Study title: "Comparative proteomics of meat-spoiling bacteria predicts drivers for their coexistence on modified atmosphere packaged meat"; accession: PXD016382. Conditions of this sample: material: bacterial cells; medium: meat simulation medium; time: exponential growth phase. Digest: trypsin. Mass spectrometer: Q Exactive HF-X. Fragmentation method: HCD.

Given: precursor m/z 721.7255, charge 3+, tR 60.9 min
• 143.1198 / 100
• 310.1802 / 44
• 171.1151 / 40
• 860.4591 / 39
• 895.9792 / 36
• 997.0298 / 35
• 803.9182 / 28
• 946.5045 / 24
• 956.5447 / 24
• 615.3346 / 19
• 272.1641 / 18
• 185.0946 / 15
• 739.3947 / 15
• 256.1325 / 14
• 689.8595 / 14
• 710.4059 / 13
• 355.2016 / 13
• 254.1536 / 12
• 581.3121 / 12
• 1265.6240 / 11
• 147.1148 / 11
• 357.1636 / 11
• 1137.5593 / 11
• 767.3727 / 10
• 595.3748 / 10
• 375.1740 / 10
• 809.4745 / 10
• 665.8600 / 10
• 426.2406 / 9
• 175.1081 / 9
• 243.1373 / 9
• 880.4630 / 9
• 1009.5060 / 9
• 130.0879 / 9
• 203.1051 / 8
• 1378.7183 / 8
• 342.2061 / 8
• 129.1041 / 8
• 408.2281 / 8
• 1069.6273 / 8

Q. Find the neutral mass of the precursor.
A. (m/z − 1.00728) × 3 = 2162.155 Da.

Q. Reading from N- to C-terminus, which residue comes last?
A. Lysine, symbol K.

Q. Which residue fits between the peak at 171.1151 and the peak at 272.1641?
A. The gap comes to 101.0490. The residue that fits is threonine (T), residue mass 101.0477.

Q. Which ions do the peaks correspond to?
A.
m/z 147.1148: y1 +K
m/z 310.1802: y2 +Y
m/z 581.3121: y4 +RD
m/z 767.3727: y6 +AD
m/z 880.4630: y7 +I
m/z 1009.5060: y8 +E
m/z 1137.5593: y9 +Q
m/z 1265.6240: y10 +Q
m/z 1378.7183: y11 +L
m/z 689.8595: y11 2+
m/z 739.3947: y12 2+ +V
m/z 803.9182: y13 2+ +E
m/z 860.4591: y14 2+ +L
m/z 895.9792: y15 2+ +A
m/z 946.5045: y16 2+ +T
m/z 997.0298: y17 2+ +T
m/z 171.1151: b2 +GI
m/z 272.1641: b3 +T
m/z 129.1041: y1-H2O
m/z 130.0879: y1-NH3
m/z 254.1536: b3-H2O
m/z 355.2016: b4-H2O
m/z 426.2406: b5-H2O
m/z 143.1198: a2
m/z 175.1081: internal TT-CO
m/z 185.0946: internal TT-H2O
m/z 203.1051: internal TT
m/z 243.1373: internal LE
m/z 342.2061: internal LEV

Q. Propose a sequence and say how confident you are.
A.
#1 GITTALEVLQQEIADRDYK (99%)

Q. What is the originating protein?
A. Cytidylate kinase (cmk, A0AAW9K8D0, Carnobacterium maltaromaticum), residues 166 to 184.

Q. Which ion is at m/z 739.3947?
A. m/z: 739.3947 | Ion: y12 2+ | Description: the last 12 residues (VLQQEIADRDYK), charge 2+

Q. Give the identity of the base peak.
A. The signal at m/z 143.1198 is annotated a2: the first 2 residues (GI), charge 1+, minus CO.